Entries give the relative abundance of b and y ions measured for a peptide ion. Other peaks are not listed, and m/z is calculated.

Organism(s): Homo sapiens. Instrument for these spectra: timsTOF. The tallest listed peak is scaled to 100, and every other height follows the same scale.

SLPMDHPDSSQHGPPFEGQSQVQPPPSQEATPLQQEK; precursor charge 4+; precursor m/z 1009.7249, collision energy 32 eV
775.3965 64 y14++
839.4258 100 y15++
914.4942 26 y8
996.5052 40 y18++
1043.5367 32 y9
1180.0240 22 b22++
1244.0533 51 b23++

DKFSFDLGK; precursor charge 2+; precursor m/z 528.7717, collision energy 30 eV
244.1292 10 b2
317.2183 19 y3
391.1976 20 b3
432.2453 33 y4
478.2296 11 b4
579.3137 8 y5
625.2980 8 b5
666.3457 53 y6
740.3250 16 b6
813.4141 100 y7
853.4091 6 b7
910.4305 9 b8
941.5091 10 y8

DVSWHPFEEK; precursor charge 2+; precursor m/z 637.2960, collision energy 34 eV
276.1554 91 y2
625.2729 64 b5
649.3192 100 y5
722.3256 39 b6
786.3781 41 y6
1059.4894 25 y8
1127.4792 47 b9

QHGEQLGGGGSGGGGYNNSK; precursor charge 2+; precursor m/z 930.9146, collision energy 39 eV
452.1888 55 b4
462.2307 71 y4
682.3155 95 y6
693.3315 91 b6
853.3799 59 y9
864.3959 100 b9
940.4119 56 y10
1008.4493 48 b11
1054.4548 91 y12
1111.4763 67 y13
1168.4978 79 y14
1281.5818 93 y15
1399.5985 53 b16
1513.6415 97 b17

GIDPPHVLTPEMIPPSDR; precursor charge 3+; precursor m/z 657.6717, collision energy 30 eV
286.1397 30 b3
286.1454 73 y5++
377.1779 34 y3
472.7289 66 y8++
474.2307 75 y4
514.2822 40 b10++
521.2553 97 y9++
571.2834 81 y5
571.7792 77 y10++
578.8035 98 b11++
644.3237 100 b12++
684.3675 40 y6
700.8658 54 b13++
815.4080 28 y7
829.4567 52 b8
900.9511 58 y16++
930.5043 32 b9
944.4506 38 y8
1041.5034 27 y9
1156.5997 44 b11
1287.6401 19 b12
1400.7242 34 b13